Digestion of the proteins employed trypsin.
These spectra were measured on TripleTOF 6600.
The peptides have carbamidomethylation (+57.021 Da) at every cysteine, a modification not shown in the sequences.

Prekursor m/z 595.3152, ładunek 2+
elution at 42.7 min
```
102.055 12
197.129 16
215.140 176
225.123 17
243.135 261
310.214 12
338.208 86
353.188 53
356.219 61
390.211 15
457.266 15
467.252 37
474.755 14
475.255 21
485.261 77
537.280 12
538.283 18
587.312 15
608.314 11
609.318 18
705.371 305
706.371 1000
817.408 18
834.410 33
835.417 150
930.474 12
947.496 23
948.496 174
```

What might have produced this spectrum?
EILEPAFNTR, confident

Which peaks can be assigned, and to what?
y3 390.211; y4 537.280; y5 608.314; y6 705.371; y6^2 353.188; y7 834.410; y8 947.496; b2 243.135; b3 356.219; b4 485.261; y8-NH3 930.474; b2-H2O 225.123; b3-H2O 338.208; b4-H2O 467.252; a1 102.055; a2 215.140; a4 457.266